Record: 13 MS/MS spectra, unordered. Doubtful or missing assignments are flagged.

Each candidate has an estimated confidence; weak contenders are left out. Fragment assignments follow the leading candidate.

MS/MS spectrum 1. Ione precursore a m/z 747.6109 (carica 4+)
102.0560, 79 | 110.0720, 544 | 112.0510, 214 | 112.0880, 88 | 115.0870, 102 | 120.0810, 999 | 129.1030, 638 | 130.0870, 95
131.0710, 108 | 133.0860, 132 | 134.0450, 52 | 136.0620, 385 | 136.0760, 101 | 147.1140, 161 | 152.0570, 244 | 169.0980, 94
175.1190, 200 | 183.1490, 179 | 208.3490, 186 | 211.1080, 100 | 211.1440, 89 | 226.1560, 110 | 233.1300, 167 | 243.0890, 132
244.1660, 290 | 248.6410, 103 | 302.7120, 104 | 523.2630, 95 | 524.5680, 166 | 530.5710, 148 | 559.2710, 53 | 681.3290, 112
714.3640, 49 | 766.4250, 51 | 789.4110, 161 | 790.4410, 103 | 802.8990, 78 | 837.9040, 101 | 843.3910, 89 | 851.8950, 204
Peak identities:
147.1140 → y1 +K
244.1660 → y2 +P
766.4250 → y7
530.5710 → b15+++
851.8950 → b16++ +L
129.1030 → y1-H2O
130.0870 → y1-NH3
226.1560 → y2-H2O
248.6410 → b4-H3PO4++
802.8990 → b16-H3PO4++
843.3910 → b16-NH3++
110.0720 → imm H
112.0880 → imm R-NH3
136.0760 → imm Y
Peptide call: RRNS(+79.97)GGTIGTNHNSGLPYTSAGNTHLPK
Conf.: 0.30
Competing matches: RRNSGGTIGTNHNS(+79.97)GLPYTSAGNTHLPK, probability 0.15; RRNSGGT(+79.97)IGTNHNSGLPYTSAGNTHLPK, probability 0.10; RRNSGGTIGT(+79.97)NHNSGLPYTSAGNTHLPK, probability 0.05; anything else, probability 0.40
The site of the modification is ambiguous.

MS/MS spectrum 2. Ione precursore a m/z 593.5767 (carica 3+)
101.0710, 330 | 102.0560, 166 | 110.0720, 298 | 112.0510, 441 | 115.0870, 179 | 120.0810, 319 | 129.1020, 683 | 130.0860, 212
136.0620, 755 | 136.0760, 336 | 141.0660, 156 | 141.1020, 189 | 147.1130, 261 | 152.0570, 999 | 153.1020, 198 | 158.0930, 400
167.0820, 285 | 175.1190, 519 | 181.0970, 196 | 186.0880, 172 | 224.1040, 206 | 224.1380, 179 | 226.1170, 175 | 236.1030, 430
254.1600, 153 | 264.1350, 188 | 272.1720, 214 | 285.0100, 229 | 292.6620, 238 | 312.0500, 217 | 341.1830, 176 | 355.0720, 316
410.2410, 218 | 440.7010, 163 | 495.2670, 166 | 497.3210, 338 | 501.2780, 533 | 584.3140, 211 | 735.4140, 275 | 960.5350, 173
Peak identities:
175.1190 → y1 +R
501.2780 → y4 +PTQ
440.7010 → y7++ +PTT(+79.97)
186.0880 → b2 +NA
584.3140 → y5-H3PO4
292.6620 → y5-H3PO4++
158.0930 → a2
101.0710 → imm Q
Peptide call: NAQSMSS(+79.97)LPTT(+79.97)PTQR
Conf.: 0.50
Competing matches: NAQS(+79.97)MSSLPTT(+79.97)PTQR, probability 0.20; NAQSMS(+79.97)SLPTT(+79.97)PTQR, probability 0.15
The site of the modification is ambiguous.

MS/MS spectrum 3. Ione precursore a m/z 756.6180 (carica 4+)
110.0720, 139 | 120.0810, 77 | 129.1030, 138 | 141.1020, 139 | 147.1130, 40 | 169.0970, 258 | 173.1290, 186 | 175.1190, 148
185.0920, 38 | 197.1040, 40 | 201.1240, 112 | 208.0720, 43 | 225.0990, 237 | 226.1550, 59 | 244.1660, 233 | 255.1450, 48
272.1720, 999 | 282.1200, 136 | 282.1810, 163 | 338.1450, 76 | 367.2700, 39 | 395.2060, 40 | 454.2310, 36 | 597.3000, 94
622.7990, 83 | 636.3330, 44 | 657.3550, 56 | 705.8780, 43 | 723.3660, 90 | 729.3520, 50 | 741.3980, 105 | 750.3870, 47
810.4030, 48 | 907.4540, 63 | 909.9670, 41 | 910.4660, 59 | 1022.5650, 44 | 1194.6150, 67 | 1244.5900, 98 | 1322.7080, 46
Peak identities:
147.1130 → y1 +K
244.1660 → y2 +P
636.3330 → y6
723.3660 → y7 +S
810.4030 → y8 +S
907.4540 → y9 +P
454.2310 → y9++
201.1240 → b2 +LS
129.1030 → y1-H2O
226.1550 → y2-H2O
1244.5900 → y13-H3PO4
622.7990 → y13-H3PO4++
173.1290 → a2
282.1810 → PAL internal
338.1450 → AEH internal
110.0720 → imm H
120.0810 → imm F
Peptide call: LSPALIAEHGKDIQHAPGS(+79.97)NPSSGFSTPK
Conf.: 0.90
Calculated monoisotopic mass: 3022.4550 Da
Precursor mass error: -4.0 ppm
Residues whose order the peaks leave open: L1-S2, P3-N20, G24-T27

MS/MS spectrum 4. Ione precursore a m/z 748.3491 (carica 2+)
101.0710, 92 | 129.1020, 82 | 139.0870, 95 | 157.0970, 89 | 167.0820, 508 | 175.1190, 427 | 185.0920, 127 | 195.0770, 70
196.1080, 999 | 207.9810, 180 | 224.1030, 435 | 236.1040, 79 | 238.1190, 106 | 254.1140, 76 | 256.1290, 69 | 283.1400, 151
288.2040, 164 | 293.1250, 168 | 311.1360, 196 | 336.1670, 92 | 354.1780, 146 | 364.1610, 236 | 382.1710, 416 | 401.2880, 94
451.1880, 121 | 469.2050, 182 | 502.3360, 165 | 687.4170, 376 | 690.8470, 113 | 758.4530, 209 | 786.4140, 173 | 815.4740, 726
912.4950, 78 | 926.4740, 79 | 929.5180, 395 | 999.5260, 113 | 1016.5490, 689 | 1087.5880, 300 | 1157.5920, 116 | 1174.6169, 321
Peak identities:
175.1190 → y1 +R
288.2040 → y2 +L
401.2880 → y3 +L
502.3360 → y4 +T
687.4170 → y6 +GQ
758.4530 → y7 +A
815.4740 → y8 +G
929.5180 → y9 +N
1016.5490 → y10 +S
1087.5880 → y11 +A
1174.6169 → y12 +S
912.4950 → y9-NH3
999.5260 → y10-NH3
1157.5920 → y12-NH3
224.1030 → b3-H3PO4
311.1360 → b4-H3PO4
382.1710 → b5-H3PO4
469.2050 → b6-H3PO4
157.0970 → PS-CO internal
167.0820 → PS-H2O internal
185.0920 → PS internal
238.1190 → PSA-H2O internal
256.1290 → PSA internal
101.0710 → imm Q
Peptide call: GS(+79.97)PSASNGAGQTLLR
Conf.: 0.98
Calculated monoisotopic mass: 1494.6828 Da
Precursor mass error: +0.6 ppm
Residues whose order the peaks leave open: G1-P3, G10-Q11

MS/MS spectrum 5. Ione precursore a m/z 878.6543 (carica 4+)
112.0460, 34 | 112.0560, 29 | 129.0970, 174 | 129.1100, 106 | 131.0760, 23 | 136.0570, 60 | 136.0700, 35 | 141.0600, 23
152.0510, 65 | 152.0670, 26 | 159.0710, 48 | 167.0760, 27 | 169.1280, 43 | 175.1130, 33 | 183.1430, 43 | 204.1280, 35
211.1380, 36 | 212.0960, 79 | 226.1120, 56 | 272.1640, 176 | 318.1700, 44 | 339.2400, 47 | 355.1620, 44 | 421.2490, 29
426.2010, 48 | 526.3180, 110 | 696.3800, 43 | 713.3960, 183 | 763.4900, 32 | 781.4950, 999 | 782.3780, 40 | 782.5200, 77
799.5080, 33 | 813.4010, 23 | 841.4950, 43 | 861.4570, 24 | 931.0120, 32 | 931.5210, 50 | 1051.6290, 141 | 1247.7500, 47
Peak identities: -
Peptide call: unidentified

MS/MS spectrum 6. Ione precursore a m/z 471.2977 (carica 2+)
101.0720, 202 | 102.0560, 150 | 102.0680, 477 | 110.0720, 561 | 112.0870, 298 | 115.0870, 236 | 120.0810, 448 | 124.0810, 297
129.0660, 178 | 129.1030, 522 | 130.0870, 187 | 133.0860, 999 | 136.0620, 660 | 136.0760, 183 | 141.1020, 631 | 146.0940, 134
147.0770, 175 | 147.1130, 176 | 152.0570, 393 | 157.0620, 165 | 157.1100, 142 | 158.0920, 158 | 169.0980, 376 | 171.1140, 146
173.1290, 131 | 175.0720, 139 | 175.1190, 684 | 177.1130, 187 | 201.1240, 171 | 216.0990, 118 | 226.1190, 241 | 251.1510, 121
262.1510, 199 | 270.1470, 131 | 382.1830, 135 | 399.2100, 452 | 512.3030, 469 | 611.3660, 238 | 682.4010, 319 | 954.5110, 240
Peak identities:
147.1130 → y1 +K
512.3030 → b5
682.4010 → b7 +LG
129.1030 → y1-H2O
130.0870 → y1-NH3
101.0720 → a1
112.0870 → imm R-NH3
Peptide call: QAVGRLGLK
Conf.: 0.90
Calculated monoisotopic mass: 940.5818 Da
Precursor mass error: -1.0 ppm
Residues whose order the peaks leave open: Q1-R5, L6-G7

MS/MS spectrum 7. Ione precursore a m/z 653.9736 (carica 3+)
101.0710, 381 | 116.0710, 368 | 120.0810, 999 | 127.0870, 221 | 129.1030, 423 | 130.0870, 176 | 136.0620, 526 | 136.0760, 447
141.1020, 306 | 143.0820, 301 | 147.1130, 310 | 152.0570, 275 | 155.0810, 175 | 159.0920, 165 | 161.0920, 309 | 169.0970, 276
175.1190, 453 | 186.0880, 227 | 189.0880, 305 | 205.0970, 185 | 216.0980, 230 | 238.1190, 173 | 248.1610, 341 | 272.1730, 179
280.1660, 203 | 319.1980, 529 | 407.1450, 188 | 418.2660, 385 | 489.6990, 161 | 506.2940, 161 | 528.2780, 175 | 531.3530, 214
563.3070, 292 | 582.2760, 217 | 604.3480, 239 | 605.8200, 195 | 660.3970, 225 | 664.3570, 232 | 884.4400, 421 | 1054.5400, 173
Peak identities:
147.1130 → y1 +K
248.1610 → y2 +T
319.1980 → y3 +A
418.2660 → y4 +V
531.3530 → y5 +I
660.3970 → y6 +E
189.0880 → b2 +ST
129.1030 → y1-H2O
130.0870 → y1-NH3
116.0710 → y2-NH3++
161.0920 → a2
216.0980 → GAS internal
101.0710 → imm Q
120.0810 → imm F
Peptide call: STFGASSPAAS(+79.97)QQEIVATK
Conf.: 0.60
Competing matches: STFGASS(+79.97)PAASQQEIVATK, probability 0.20; STFGAS(+79.97)SPAASQQEIVATK, probability 0.05
The site of the modification is ambiguous.

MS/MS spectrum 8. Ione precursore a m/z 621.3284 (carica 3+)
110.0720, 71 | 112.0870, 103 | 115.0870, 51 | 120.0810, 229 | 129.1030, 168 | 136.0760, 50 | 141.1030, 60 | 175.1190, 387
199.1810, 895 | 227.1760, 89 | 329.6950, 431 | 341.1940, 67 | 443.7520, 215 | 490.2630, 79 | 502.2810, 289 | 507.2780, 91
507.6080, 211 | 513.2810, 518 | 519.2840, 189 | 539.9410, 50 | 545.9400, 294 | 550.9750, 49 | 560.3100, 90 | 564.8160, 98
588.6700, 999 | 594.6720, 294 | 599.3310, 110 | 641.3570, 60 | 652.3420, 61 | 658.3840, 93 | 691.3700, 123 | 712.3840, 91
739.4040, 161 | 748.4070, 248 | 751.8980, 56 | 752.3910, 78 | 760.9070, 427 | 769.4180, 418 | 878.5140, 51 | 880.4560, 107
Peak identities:
175.1190 → y1 +R
502.2810 → y4 +PVM
658.3840 → y5 +R
329.6950 → y5++
443.7520 → y7++ +ID
564.8160 → y9++ +LE
545.9400 → y13+++
227.1760 → b2 +LI
641.3570 → y5-NH3
599.3310 → y10-H3PO4++
769.4180 → y13-H3PO4++
878.5140 → b8-H3PO4
199.1810 → a2
588.6700 → precursor-H3PO4+++
341.1940 → PSR internal
112.0870 → imm R-NH3
Peptide call: LIPSRS(+79.97)LEIDRPVMR
Conf.: 0.75
Competing matches: LIPS(+79.97)RSLEIDRPVMR, probability 0.25
The site of the modification is ambiguous.

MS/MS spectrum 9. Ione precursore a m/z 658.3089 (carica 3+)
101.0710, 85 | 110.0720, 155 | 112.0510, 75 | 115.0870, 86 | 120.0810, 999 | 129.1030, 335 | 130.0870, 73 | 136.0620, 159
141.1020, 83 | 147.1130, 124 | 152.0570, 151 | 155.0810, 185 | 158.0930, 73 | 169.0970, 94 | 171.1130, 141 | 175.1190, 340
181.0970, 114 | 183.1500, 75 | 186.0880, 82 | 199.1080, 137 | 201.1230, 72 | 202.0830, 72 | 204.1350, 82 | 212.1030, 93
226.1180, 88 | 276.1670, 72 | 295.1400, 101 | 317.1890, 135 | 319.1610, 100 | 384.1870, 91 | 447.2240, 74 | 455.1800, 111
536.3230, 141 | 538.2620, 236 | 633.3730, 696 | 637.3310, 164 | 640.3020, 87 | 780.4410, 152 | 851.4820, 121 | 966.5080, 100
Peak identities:
175.1190 → y1 +R
536.3230 → y4 +TLF
633.3730 → y5 +P
317.1890 → y5++
780.4410 → y6 +F
851.4820 → y7 +A
966.5080 → y8 +D
158.0930 → y1-NH3
155.0810 → b2-H3PO4
538.2620 → b6-H3PO4
637.3310 → b7-H3PO4
171.1130 → PT-CO internal
181.0970 → PT-H2O internal
186.0880 → GQ internal
199.1080 → PT internal
202.0830 → SN internal
384.1870 → PTGQ internal
101.0710 → imm Q
120.0810 → imm F
Peptide call: AT(+79.97)PTGQVSNADAFPTLFR
Conf.: 0.90
Competing matches: ATPT(+79.97)GQVSNADAFPTLFR, probability 0.10
The site of the modification is ambiguous.
Calculated monoisotopic mass: 1971.9092 Da
Precursor mass error: -2.2 ppm
Residues whose order the peaks leave open: A1-A10, T15-F17

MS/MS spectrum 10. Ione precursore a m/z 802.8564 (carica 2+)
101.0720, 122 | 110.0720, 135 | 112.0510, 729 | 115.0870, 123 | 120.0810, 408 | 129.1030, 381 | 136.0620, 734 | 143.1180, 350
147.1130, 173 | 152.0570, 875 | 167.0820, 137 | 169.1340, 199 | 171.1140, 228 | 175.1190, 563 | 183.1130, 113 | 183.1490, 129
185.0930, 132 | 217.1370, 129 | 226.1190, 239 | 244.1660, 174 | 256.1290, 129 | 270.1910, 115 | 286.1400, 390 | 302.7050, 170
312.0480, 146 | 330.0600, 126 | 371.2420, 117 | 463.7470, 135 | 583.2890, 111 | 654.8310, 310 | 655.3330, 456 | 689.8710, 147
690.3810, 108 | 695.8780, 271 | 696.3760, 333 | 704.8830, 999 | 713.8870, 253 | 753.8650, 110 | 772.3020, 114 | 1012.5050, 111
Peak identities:
175.1190 → y1 +R
371.2420 → y3 +PV
270.1910 → b2 +RL
583.2890 → b5-H3PO4
753.8650 → precursor-H3PO4++
Peptide call: RLS(+79.97)EDS(+79.97)VSSLPVR
Conf.: 0.50
Competing matches: RLS(+79.97)EDSVSS(+79.97)LPVR, probability 0.15; RLS(+79.97)EDSVS(+79.97)SLPVR, probability 0.10; RLSEDS(+79.97)VSS(+79.97)LPVR, probability 0.10; anything else, probability 0.15
The site of the modification is ambiguous.

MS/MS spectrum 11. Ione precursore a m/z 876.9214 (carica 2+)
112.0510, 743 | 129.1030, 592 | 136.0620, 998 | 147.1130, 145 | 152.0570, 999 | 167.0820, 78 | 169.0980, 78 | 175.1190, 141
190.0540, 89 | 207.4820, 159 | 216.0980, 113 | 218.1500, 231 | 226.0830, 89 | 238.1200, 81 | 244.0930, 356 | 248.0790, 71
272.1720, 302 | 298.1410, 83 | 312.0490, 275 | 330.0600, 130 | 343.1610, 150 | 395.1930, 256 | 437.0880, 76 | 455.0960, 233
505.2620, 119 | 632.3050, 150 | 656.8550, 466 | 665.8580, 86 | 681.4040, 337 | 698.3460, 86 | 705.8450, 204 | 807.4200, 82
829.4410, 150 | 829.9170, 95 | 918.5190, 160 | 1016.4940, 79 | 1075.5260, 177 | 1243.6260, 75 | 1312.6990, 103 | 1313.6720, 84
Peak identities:
147.1130 → y1 +K
218.1500 → y2 +A
505.2620 → y5 +SAE
1075.5260 → y11
1243.6260 → y13 +PA
129.1030 → y1-H2O
Peptide call: LKTS(+79.97)PAPTSDAVSAEAK
Conf.: 0.70
Competing matches: LKT(+79.97)SPAPTSDAVSAEAK, probability 0.20; NEVPPAEPAS(+79.97)PPSKPR, probability 0.05

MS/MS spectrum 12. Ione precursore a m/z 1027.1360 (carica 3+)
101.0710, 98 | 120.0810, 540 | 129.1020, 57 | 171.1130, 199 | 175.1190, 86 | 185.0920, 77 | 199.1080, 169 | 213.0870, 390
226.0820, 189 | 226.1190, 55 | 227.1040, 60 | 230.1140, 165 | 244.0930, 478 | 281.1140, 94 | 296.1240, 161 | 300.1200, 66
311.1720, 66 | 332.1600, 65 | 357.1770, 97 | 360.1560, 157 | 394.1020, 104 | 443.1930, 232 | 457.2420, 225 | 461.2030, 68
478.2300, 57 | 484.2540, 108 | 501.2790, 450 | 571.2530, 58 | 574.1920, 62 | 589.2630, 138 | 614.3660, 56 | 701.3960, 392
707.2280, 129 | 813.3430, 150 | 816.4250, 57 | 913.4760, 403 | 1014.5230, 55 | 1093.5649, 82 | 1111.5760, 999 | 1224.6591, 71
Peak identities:
175.1190 → y1 +R
501.2790 → y4 +PQT
614.3660 → y5 +L
701.3960 → y6 +S
816.4250 → y7 +D
913.4760 → y8 +P
457.2420 → y8++
1014.5230 → y9 +T
1111.5760 → y10 +P
1224.6591 → y11 +L
244.0930 → b2 +EN
357.1770 → b3 +I
484.2540 → y4-NH3
1093.5649 → y10-H2O
226.0820 → b2-H2O
171.1130 → PT-CO internal
185.0920 → PD-CO internal
199.1080 → PT internal
213.0870 → PD internal
226.1190 → PQ internal
227.1040 → PE internal
230.1140 → TQ internal
300.1200 → PDS internal
360.1560 → FPD internal
394.1020 → PES(+79.97) internal
461.2030 → PDFT internal
589.2630 → PDFTQ internal
707.2280 → PES(+79.97)PTD internal
101.0710 → imm Q
120.0810 → imm F
Peptide call: ENIPES(+79.97)PTDGFPDFTQLPTPDSLPQTR
Conf.: 0.70
Competing matches: ENIPESPTDGFPDFT(+79.97)QLPTPDSLPQTR, probability 0.10; ENIPESPT(+79.97)DGFPDFTQLPTPDSLPQTR, probability 0.05
The site of the modification is ambiguous.

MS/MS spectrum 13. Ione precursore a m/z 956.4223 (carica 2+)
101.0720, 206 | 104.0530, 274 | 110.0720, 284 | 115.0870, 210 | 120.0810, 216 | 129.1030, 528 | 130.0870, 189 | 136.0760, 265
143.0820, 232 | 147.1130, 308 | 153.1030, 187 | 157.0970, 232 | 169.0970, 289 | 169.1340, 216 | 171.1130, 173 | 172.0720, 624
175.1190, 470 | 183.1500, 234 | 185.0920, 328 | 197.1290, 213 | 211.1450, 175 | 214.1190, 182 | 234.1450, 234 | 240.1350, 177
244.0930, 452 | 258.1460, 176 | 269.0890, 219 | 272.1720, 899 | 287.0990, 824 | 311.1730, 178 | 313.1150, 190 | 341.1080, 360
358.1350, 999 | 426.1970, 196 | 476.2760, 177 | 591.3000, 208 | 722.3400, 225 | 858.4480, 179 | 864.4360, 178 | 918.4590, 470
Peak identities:
147.1130 → y1 +K
234.1450 → y2 +S
476.2760 → y4 +EL
591.3000 → y5 +D
722.3400 → y6 +M
918.4590 → y8 +PV
172.0720 → b2 +NG
287.0990 → b3 +D
358.1350 → b4 +A
129.1030 → y1-H2O
130.0870 → y1-NH3
269.0890 → b3-H2O
341.1080 → b4-NH3
115.0870 → AA-CO internal
143.0820 → AA internal
169.1340 → PV-CO internal
197.1290 → PV internal
214.1190 → AAA internal
244.0930 → GDA internal
104.0530 → imm M
Peptide call: NGDAIAAAET(+79.97)PVMDELSK
Conf.: 0.99
Calculated monoisotopic mass: 1910.8333 Da
Precursor mass error: -1.7 ppm
Residues whose order the peaks leave open: N1-G2, I5-T10, P11-V12, E15-L16

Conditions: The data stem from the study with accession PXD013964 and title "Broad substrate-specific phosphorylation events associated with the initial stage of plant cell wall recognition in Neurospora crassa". organism=Neurospora crassa. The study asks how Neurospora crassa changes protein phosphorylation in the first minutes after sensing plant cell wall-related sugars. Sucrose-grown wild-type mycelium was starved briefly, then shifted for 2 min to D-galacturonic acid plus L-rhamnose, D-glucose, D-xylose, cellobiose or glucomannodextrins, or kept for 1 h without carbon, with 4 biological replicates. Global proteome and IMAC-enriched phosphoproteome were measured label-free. Proteolysis was carried out with trypsin. Acquired on Q Exactive.